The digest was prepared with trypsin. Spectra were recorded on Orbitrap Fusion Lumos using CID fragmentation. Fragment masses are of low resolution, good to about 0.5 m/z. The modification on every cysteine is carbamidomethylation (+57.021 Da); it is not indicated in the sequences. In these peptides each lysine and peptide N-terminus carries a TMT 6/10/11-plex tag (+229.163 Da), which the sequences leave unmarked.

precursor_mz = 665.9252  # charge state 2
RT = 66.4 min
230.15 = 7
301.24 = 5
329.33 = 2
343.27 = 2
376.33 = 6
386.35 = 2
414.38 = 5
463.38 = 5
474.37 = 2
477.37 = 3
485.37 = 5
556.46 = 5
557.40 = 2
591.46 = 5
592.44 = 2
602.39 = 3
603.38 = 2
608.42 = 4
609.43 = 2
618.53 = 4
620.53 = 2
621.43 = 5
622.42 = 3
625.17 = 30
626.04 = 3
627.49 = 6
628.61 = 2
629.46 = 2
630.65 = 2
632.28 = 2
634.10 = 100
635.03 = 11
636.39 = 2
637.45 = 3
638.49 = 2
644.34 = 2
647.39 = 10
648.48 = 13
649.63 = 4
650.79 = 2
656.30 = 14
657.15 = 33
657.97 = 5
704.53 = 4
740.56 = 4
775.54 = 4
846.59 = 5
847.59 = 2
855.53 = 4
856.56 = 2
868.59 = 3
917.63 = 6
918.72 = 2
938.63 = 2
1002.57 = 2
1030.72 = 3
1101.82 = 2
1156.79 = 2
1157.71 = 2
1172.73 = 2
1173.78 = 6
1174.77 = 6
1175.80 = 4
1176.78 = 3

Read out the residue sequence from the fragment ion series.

Neutral mass 1329.836 Da (precursor m/z 665.9252, 2+).

y ladder, read from the C-terminal end, beginning with water plus a proton (19.018):
y1 376.33: +357.31 = K(+229.16)
y2 463.38: +87.05 = S
y3 591.46: +128.08 = Q
y4 704.53: +113.07 = L/I
y5 775.54: +71.01 = A
y6 846.59: +71.05 = A
y7 917.63: +71.04 = A
y8 1030.72: +113.09 = L/I
Intact peptide (MH+) less the final y ion: 300.12 = A with the terminal +229.16

The b ions, taken from the N-terminus, build up from a proton (1.007):
b1 301.24: +300.23 = A with the terminal +229.16
b2 414.38: +113.14 = L/I
b3 485.37: +70.99 = A
b4 556.46: +71.09 = A
b5 627.49: +71.03 = A
b6 740.56: +113.07 = L/I
b7 868.59: +128.03 = Q
Gap from the last b ion to MH+ - H2O: 444.24 = tentatively K(+229.16) + S, order unknown

We match the spectrum to AIAAAIQSK, calculated mass 1329.839 Da. The mass differences alone cannot distinguish L from I.

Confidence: very strong
Explained peaks: 376.33 y1+, 463.38 y2+, 591.46 y3+, 704.53 y4+, 775.54 y5+, 846.59 y6+, 917.63 y7+, 1030.72 y8+, 301.24 b1+, 414.38 b2+, 485.37 b3+, 556.46 b4+, 627.49 b5+, 740.56 b6+, 868.59 b7+, 938.63 b8-NH3+, 386.35 a2+, 657.15 precursor-H2O++, 557.40 b4+ iso1, 592.44 y3+ iso1, 628.61 b5+ iso1, 847.59 y6+ iso1, 918.72 y7+ iso1